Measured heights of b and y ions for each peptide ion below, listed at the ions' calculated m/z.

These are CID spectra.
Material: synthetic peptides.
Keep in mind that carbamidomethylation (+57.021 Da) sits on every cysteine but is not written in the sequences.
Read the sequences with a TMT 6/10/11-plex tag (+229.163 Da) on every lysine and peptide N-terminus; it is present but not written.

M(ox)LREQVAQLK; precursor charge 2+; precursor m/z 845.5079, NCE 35
376.276(1.000) <y(1)>
377.206(0.238) <b(1)>
489.360(0.571) <y(2)>
490.290(0.143) <b(2)>
600.867(0.238) <y(8)^2>
601.332(0.190) <b(8)^2>
617.418(0.476) <y(3)>
646.391(0.143) <b(3)>
657.409(0.286) <y(9)^2>
657.874(0.428) <b(9)^2>
688.456(0.762) <y(4)>
775.433(0.238) <b(4)>
787.524(0.286) <y(5)>
903.492(0.143) <b(5)>
915.582(0.428) <y(6)>
1002.560(0.286) <b(6)>
1044.625(0.428) <y(7)>
1073.598(0.190) <b(7)>
1200.726(0.095) <y(8)>
1201.656(0.286) <b(8)>
1313.810(0.190) <y(9)>
1314.740(0.524) <b(9)>

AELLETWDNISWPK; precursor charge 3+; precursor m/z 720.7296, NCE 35
330.208(0.020) <y(3)^2>
376.276(0.330) <y(1)>
473.328(1.000) <y(2)>
487.287(0.010) <y(6)^2>
543.334(0.030) <b(3)>
637.840(0.010) <y(8)^2>
656.418(0.040) <b(4)>
659.408(0.240) <y(3)>
688.364(0.090) <y(9)^2>
746.440(0.320) <y(4)>
752.885(0.070) <y(10)^2>
785.461(0.060) <b(5)>
886.508(0.050) <b(6)>
1072.588(0.030) <b(7)>
1187.615(0.020) <b(8)>
1301.657(0.020) <b(9)>
1501.774(0.010) <b(11)>

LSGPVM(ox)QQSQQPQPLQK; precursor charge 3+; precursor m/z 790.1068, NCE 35
343.254(0.054) <b(1)>
357.739(0.108) <y(4)^2>
376.276(0.149) <y(1)>
430.286(0.054) <b(2)>
470.295(0.513) <y(6)^2>
487.308(0.054) <b(3)>
504.334(0.135) <y(2)>
534.324(0.122) <y(7)^2>
598.353(0.041) <y(8)^2>
617.418(0.095) <y(3)>
641.869(0.095) <y(9)^2>
683.429(0.243) <b(5)>
714.471(0.554) <y(4)>
769.928(0.419) <y(11)^2>
830.464(0.135) <b(6)>
842.530(0.027) <y(5)>
843.446(0.054) <y(12)^2>
939.582(1.000) <y(6)>
941.506(0.257) <y(14)^2>
958.523(0.081) <b(7)>
1013.533(0.027) <y(16)^2>
1067.641(0.068) <y(7)>
1086.582(0.149) <b(8)>
1173.614(0.068) <b(9)>
1195.700(0.014) <y(8)>
1301.672(0.054) <b(10)>
1429.731(0.176) <b(11)>
1654.842(0.014) <b(13)>

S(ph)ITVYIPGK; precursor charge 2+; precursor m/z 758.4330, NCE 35
376.276(0.080) <y(1)>
397.169(0.050) <b(1)>
433.297(0.020) <y(2)>
510.253(0.010) <b(2)>
530.350(0.920) <y(3)>
611.300(0.010) <b(3)>
643.434(0.210) <y(4)>
710.369(1.000) <b(4)>
806.497(0.280) <y(5)>
873.432(0.160) <b(5)>
905.566(0.090) <y(6)>
986.516(0.370) <b(6)>
1006.613(0.120) <y(7)>
1119.698(0.080) <y(8)>
1140.590(0.010) <b(8)>

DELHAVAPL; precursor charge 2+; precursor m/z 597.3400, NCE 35
229.155(0.370) <y(2)>
300.192(0.150) <y(3)>
345.197(0.010) <b(1)>
362.695(0.090) <b(4)^2>
398.214(0.250) <b(5)^2>
399.260(0.020) <y(4)>
447.748(0.330) <b(6)^2>
470.297(0.020) <y(5)>
474.240(0.040) <b(2)>
483.266(1.000) <b(7)^2>
531.793(0.120) <b(8)^2>
587.324(0.040) <b(3)>
720.440(0.010) <y(7)>
724.383(0.060) <b(4)>
795.420(0.070) <b(5)>
894.488(0.290) <b(6)>
965.525(0.640) <b(7)>

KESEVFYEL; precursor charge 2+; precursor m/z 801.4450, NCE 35
424.208(0.010) <y(3)>
466.776(0.180) <b(4)^2>
516.310(0.310) <b(5)^2>
571.276(0.010) <y(4)>
587.428(0.020) <b(1)>
589.845(0.830) <b(6)^2>
670.345(0.040) <y(5)>
671.376(0.730) <b(7)^2>
716.471(0.030) <b(2)>
735.898(1.000) <b(8)^2>
932.545(0.050) <b(4)>
1031.614(0.110) <b(5)>
1178.682(0.090) <b(6)>
1341.745(0.040) <b(7)>

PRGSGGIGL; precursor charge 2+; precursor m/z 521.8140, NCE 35
189.123(0.136) <y(2)>
302.207(0.015) <y(3)>
314.192(0.030) <b(4)^2>
342.703(0.030) <b(5)^2>
371.214(0.212) <b(6)^2>
427.756(0.485) <b(7)^2>
456.267(1.000) <b(8)^2>
483.324(0.151) <b(2)>
503.282(0.106) <y(6)>
627.378(0.015) <b(4)>
684.399(0.030) <b(5)>
716.405(0.030) <y(8)>
741.421(0.212) <b(6)>
854.505(0.348) <b(7)>
911.526(0.136) <b(8)>

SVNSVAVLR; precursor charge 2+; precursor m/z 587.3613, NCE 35
175.119(0.160) <y(1)>
288.203(0.040) <y(2)>
317.202(0.230) <b(1)>
387.271(0.040) <y(3)>
416.271(0.130) <b(2)>
458.309(0.080) <y(4)>
530.314(0.150) <b(3)>
557.377(0.100) <y(5)>
617.346(0.260) <b(4)>
644.409(0.150) <y(6)>
716.414(0.380) <b(5)>
758.452(0.330) <y(7)>
787.451(0.900) <b(6)>
857.520(0.380) <y(8)>
886.520(1.000) <b(7)>
999.604(0.540) <b(8)>

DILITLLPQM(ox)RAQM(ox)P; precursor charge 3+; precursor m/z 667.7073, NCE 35
263.106(0.059) <y(2)>
391.165(0.020) <y(3)>
458.281(0.020) <b(2)>
495.728(0.392) <y(8)^2>
552.270(0.098) <y(9)^2>
571.365(0.039) <b(3)>
608.812(0.078) <y(10)^2>
618.303(0.098) <y(5)>
659.336(0.020) <y(11)^2>
684.449(0.039) <b(4)>
765.338(0.020) <y(6)>
770.460(0.059) <b(11)^2>
785.497(0.098) <b(5)>
805.979(0.314) <b(12)^2>
870.008(1.000) <b(13)^2>
898.581(0.177) <b(6)>
943.526(0.745) <b(14)^2>
990.450(0.392) <y(8)>
1011.665(0.216) <b(7)>

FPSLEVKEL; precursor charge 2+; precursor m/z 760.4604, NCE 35
377.239(0.410) <b(1)>
474.291(0.010) <b(2)>
561.323(0.030) <b(3)>
572.345(0.040) <y(8)^2>
618.402(0.120) <y(3)>
630.392(0.210) <b(7)^2>
674.407(0.050) <b(4)>
694.913(0.450) <b(8)^2>
717.471(0.160) <y(4)>
803.450(0.140) <b(5)>
846.513(0.090) <y(5)>
902.518(0.060) <b(6)>
959.597(0.050) <y(6)>
1046.630(0.050) <y(7)>
1143.682(1.000) <y(8)>